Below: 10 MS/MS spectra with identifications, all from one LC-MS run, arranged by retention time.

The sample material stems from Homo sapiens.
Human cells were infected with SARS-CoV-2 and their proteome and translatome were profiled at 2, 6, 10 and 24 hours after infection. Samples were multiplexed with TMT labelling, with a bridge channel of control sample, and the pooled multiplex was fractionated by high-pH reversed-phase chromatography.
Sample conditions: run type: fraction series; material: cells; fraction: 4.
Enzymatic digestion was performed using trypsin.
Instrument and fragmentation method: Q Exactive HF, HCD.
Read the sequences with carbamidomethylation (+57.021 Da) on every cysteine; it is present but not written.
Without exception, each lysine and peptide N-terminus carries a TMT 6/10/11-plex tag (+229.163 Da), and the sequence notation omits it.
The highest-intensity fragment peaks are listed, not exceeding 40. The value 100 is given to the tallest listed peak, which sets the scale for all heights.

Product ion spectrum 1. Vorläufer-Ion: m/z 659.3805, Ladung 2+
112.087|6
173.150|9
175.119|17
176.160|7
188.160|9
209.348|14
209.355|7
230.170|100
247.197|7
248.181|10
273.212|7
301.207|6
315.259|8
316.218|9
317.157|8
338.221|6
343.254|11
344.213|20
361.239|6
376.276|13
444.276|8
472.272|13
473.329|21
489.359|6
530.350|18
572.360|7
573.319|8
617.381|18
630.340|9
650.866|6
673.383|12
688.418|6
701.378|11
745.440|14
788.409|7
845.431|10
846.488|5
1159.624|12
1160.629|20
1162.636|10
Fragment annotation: 230.170 tag ion | 316.218 a1 | 344.213 b1 | 376.276 y1 | 444.276 a2 | 472.272 b2 | 473.329 y2 | 530.350 y3 | 573.319 b3 | 617.381 y4 | 630.340 b4 | 650.866 precursor-NH3++ | 673.383 a5 | 688.418 y5 | 701.378 b5 | 745.440 y6 | 788.409 b6 | 845.431 b7 | 846.488 y7
First choice: NQTGASGPK [99%]
Bond coverage: 8 of 8
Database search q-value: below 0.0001

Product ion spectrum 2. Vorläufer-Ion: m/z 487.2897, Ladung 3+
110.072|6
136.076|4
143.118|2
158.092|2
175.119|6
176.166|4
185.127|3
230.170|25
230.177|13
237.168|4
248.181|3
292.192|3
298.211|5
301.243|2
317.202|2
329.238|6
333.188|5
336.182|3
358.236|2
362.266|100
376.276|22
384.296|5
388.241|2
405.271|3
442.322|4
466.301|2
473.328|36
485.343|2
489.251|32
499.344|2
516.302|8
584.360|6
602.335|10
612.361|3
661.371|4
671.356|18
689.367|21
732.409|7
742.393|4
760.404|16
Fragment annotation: 230.170 tag ion | 237.168 y2++ | 317.202 b1 | 376.276 y1 | 473.328 y2 | 489.251 b3 | 584.360 y3-NH3 | 602.335 b4 | 661.371 a5 | 671.356 b5-H2O | 689.367 b5 | 732.409 a6 | 742.393 b6-H2O | 760.404 b6
First choice: SGDISAVQPK [99%]
Bond coverage: 7 of 9
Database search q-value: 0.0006

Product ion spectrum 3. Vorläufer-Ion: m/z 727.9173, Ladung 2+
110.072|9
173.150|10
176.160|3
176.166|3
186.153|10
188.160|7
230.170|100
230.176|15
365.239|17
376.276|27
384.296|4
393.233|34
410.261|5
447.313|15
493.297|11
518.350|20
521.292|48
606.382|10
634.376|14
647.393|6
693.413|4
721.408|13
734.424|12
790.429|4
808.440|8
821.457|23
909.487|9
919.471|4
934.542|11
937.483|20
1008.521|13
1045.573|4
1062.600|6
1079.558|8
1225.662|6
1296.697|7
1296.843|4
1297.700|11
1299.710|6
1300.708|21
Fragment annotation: 230.170 tag ion | 365.239 a1 | 376.276 y1 | 393.233 b1 | 447.313 y2 | 493.297 a2 | 518.350 y3 | 521.292 b2 | 606.382 a3 | 634.376 b3 | 647.393 y4 | 693.413 a4 | 721.408 b4 | 734.424 y5 | 790.429 b5-H2O | 808.440 b5 | 821.457 y6 | 909.487 a6 | 919.471 b6-H2O | 934.542 y7 | 937.483 b6 | 1008.521 b7 | 1045.573 y8-NH3 | 1062.600 y8 | 1079.558 b8
First choice: YQLSSEAAK [99%]
Bond coverage: 8 of 8
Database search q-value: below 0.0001

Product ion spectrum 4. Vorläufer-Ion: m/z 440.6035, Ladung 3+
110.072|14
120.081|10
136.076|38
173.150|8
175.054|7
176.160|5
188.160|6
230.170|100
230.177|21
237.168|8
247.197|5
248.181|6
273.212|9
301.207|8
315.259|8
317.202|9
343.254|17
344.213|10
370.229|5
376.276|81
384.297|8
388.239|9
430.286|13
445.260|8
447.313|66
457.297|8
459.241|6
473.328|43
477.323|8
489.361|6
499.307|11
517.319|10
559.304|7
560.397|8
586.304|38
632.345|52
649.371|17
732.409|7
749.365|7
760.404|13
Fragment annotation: 230.170 tag ion | 315.259 a1 | 343.254 b1 | 376.276 y1 | 430.286 b2 | 447.313 y2 | 499.307 b3-H2O | 517.319 b3 | 560.397 y3 | 632.345 b4 | 732.409 a5 | 760.404 b5
First choice: LSSDQIAK [99%]
Bond coverage: 7 of 7
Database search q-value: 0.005

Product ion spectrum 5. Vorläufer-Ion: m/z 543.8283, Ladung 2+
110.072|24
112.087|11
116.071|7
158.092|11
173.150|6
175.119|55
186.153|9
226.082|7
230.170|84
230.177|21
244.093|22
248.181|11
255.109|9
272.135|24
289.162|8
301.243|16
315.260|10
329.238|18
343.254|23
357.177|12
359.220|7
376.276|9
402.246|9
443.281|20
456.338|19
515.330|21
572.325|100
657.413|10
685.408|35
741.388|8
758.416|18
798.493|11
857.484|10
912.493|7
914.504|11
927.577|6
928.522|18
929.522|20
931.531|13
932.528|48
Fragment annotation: 112.087 Imm-R-NH3 | 158.092 y1-NH3 | 175.119 y1 | 226.082 int(NE-H2O) | 230.170 tag ion | 244.093 int(NE) | 272.135 y2-NH3 | 289.162 y2 | 301.243 a1 | 329.238 b1 | 357.177 int(NEI) | 402.246 y3 | 443.281 b2 | 515.330 y4 | 572.325 b3 | 657.413 a4 | 685.408 b4 | 741.388 y6-NH3 | 758.416 y6 | 798.493 b5
First choice: VNEILNR [99%]
Bond coverage: 6 of 6
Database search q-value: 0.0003

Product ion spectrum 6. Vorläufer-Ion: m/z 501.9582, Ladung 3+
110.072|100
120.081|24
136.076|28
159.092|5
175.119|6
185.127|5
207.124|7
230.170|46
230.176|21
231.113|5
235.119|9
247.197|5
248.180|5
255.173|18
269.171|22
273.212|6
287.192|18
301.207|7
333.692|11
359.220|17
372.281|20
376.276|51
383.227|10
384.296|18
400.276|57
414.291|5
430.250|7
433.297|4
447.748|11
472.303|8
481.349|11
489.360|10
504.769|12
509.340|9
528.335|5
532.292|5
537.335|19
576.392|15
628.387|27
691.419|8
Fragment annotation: 110.072 Imm-H | 120.081 Imm-F | 230.170 tag ion | 269.171 b3++ | 287.192 b1 | 333.692 b4++ | 372.281 a2 | 376.276 y1 | 400.276 b2 | 489.360 y2 | 509.340 a3 | 537.335 b3 | 576.392 y3 | 691.419 y4
First choice: GLHEFDSLK [99%]
Bond coverage: 8 of 8
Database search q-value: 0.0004

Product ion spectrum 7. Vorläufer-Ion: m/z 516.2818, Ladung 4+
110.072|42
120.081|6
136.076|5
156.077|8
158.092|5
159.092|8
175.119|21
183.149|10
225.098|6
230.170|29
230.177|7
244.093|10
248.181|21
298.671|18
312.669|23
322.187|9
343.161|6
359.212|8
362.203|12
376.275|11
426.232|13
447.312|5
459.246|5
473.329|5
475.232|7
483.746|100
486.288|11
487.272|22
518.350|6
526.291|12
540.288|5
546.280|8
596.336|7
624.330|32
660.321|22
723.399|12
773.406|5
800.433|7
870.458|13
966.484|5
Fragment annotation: 110.072 Imm-H | 120.081 Imm-F | 158.092 y1-NH3 | 175.119 y1 | 225.098 int(SH) | 230.170 tag ion | 244.093 int(QD) | 312.669 b3++ | 322.187 y2 | 343.161 int(VQD) | 359.212 b1 | 362.203 b4++ | 426.232 b5++ | 459.246 y3 | 475.232 b6-NH3++ | 483.746 b6++ | 487.272 b2 | 540.288 b7++ | 546.280 y4 | 596.336 a3 | 624.330 b3 | 660.321 y5 | 723.399 b4 | 773.406 y6 | 870.458 y7 | 966.484 b6
First choice: EQHVQDIIPINSHFR [99%]
Bond coverage: 14 of 14
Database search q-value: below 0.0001

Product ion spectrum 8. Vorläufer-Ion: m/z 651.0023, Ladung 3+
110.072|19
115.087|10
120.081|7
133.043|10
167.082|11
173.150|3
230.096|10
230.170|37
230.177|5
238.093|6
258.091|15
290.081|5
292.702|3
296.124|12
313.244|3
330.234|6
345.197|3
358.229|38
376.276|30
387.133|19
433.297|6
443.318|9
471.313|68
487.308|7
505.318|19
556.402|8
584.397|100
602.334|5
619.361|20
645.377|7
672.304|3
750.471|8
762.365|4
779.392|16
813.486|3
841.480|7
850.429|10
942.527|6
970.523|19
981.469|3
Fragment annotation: 133.043 Imm-C(cam) | 230.096 int(PC-CO) | 230.170 tag ion | 258.091 int(PC) | 290.081 int(CE) | 330.234 a1 | 358.229 b1 | 376.276 y1 | 387.133 int(PCE) | 443.318 a2 | 471.313 b2 | 487.308 y2-H2O | 505.318 y2 | 556.402 a3 | 584.397 b3 | 602.334 y3-NH3 | 619.361 y3 | 762.365 y4-NH3 | 779.392 y4 | 813.486 a5 | 841.480 b5 | 850.429 y5 | 942.527 a6 | 970.523 b6 | 981.469 y6
First choice: QLLPCEMACNEK [99%]
Bond coverage: 10 of 11
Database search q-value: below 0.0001

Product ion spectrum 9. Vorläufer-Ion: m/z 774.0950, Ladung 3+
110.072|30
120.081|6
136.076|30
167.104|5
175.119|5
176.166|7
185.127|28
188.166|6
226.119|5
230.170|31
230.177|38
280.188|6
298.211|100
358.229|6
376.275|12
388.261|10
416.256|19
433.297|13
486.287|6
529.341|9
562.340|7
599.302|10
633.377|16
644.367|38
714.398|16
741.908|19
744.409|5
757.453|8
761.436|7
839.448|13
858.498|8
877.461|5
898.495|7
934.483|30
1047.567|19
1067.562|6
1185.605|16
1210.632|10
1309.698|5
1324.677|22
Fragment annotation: 110.072 Imm-H | 136.076 Imm-Y | 230.170 tag ion | 358.229 b1 | 376.275 y1 | 433.297 y2 | 486.287 b2 | 562.340 y3 | 633.377 y4 | 714.398 b4 | 744.409 y5-NH3 | 761.436 y5 | 877.461 b5 | 898.495 y6 | 934.483 b6 | 1047.567 b7 | 1210.632 b8 | 1309.698 b9
First choice: QQLDYGIYVIHQAEGK [99%]
Bond coverage: 14 of 15
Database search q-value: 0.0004

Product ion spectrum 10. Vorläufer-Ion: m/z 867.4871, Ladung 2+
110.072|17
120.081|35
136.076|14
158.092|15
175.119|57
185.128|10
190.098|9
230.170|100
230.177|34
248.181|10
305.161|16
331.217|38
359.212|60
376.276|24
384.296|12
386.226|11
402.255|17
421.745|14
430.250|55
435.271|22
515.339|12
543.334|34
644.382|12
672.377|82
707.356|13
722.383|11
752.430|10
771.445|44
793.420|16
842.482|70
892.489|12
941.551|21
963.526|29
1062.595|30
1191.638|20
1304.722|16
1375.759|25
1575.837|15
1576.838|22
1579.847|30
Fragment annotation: 120.081 Imm-F | 158.092 y1-NH3 | 175.119 y1 | 185.128 int(AL) | 230.170 tag ion | 305.161 y2-NH3 | 331.217 a1 | 359.212 b1 | 402.255 a2 | 430.250 b2 | 435.271 y3 | 515.339 a3 | 543.334 b3 | 644.382 a4 | 672.377 b4 | 722.383 y6 | 771.445 b5 | 793.420 y7 | 842.482 b6 | 892.489 y8 | 941.551 b7 | 963.526 y9 | 1062.595 y10 | 1191.638 y11 | 1304.722 y12 | 1375.759 y13
First choice: EALEVAVAGTELFR [99%]
Bond coverage: 10 of 13
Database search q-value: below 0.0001